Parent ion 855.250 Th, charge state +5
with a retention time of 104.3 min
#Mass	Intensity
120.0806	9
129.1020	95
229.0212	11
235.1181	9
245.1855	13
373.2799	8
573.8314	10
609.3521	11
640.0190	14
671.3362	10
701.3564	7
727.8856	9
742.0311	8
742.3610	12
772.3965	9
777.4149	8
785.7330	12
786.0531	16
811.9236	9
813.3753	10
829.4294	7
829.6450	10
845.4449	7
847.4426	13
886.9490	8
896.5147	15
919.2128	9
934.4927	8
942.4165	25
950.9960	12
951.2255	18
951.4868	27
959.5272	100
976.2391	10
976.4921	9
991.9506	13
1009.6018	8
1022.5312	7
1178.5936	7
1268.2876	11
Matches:
1) KLNQALLDLHALGSARTDPHLC[+57.0215]DFLETHFLDEEVKLI, probability 0.90
Molecular formula: C191H303N51O58S
Explained intensity: 36%
Backbone bonds with an ion: 8 of 36
Neutral mass: 4271.214 Da
Order taken from the database: K1-D8, L12-D18, P19-D23, F24-V34
Labelled peaks: b18^2 959.5272; b8 896.5147; b18^3 640.0190; y2 245.1855; b23^3 847.4426; y19^3 785.7330; b11^2 609.3521; b10^2 573.8314; immonium F 120.0806; y12-18^2 727.8856; y3 373.2799; b9 1009.6018

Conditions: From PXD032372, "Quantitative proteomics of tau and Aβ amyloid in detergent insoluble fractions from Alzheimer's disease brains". Sample organism: Homo sapiens. The sample: material: frontal cortex; clinical group: Alzheimer's disease. Cleaved with Lys-N. Instrument = Orbitrap Eclipse; fragmentation = HCD.